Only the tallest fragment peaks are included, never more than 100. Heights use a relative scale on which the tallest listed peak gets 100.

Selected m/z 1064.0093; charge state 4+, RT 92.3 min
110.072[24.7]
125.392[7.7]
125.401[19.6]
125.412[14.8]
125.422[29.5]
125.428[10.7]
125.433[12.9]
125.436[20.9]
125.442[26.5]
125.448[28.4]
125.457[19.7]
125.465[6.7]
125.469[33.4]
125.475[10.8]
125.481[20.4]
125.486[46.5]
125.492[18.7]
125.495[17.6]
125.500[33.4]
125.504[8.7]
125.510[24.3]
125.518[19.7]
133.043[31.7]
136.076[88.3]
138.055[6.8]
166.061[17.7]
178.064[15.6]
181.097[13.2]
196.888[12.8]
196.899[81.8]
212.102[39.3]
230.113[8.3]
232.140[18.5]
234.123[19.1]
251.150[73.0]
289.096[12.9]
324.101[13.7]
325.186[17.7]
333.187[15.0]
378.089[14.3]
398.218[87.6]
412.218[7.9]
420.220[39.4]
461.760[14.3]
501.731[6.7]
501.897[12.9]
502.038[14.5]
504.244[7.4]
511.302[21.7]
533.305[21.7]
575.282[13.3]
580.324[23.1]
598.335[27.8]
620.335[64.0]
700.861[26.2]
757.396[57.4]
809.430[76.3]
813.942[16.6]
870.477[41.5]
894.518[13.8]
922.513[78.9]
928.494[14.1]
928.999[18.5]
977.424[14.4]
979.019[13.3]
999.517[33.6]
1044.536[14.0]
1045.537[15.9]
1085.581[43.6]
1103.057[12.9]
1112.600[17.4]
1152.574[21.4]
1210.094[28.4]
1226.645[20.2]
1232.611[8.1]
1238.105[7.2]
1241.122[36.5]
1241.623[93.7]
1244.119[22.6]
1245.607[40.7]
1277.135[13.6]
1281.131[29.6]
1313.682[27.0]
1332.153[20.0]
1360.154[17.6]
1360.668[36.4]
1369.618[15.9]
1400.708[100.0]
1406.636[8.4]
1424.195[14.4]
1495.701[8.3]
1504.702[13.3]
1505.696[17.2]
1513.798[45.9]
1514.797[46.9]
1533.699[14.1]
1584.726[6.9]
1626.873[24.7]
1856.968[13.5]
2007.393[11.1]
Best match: IHFISPNIYC(cam)C(cam)GAGTAADTDMTTQLISSNLELHSLSTGR picked at isotope +1, fairly confident, 90%
Modified residues: carbamidomethylation on C10 and carbamidomethylation on C11
Monoisotopic mass: 4251.0035 Da
Matched intensity: 63%
From protein: Proteasome subunit beta type-7 (PSMB7, Q99436)
Peaks accounted for:
232.140 → y2
333.187 → y3
420.220 → y4
533.305 → y5
620.335 → y6
757.396 → y7
870.477 → y8
999.517 → y9
1112.600 → y10
1226.645 → y11
1313.682 → y12
1400.708 → y13
700.861 → y13++
1513.798 → y14
1626.873 → y15
813.942 → y15++
928.494 → y17++
979.019 → y18++
1044.536 → y19++
1152.574 → y21++
1210.094 → y22++
1281.131 → y24++
1360.154 → y26++
1424.195 → y28++
251.150 → b2
398.218 → b3
511.302 → b4
598.335 → b5
809.430 → b7
922.513 → b8
461.760 → b8++
1085.581 → b9
1245.607 → b10
1533.699 → b13
1495.701 → y29-NH3++
580.324 → b5-H2O
894.518 → a8
1505.696 → a13
212.102 → int. PN
230.113 → int. TQ
289.096 → int. C(cam)GA
324.101 → int. YC(cam)
325.186 → int. PNI
378.089 → int. C(cam)C(cam)G
412.218 → int. ISPN
110.072 → imm H
133.043 → imm C(cam)
136.076 → imm Y
928.999 → y17++ M+1
1360.668 → y26++ M+1
1514.797 → y14 M+1

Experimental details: The sample was taken from Homo sapiens. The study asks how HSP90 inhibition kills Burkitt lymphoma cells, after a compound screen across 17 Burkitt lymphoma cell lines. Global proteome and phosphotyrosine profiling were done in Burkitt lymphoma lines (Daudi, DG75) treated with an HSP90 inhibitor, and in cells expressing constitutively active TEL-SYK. Recorded for this sample: material: Burkitt lymphoma cells; extract: whole proteome; method: Q Exactive LC-MS/MS. Digest: trypsin. Precursor fragmentation: HCD.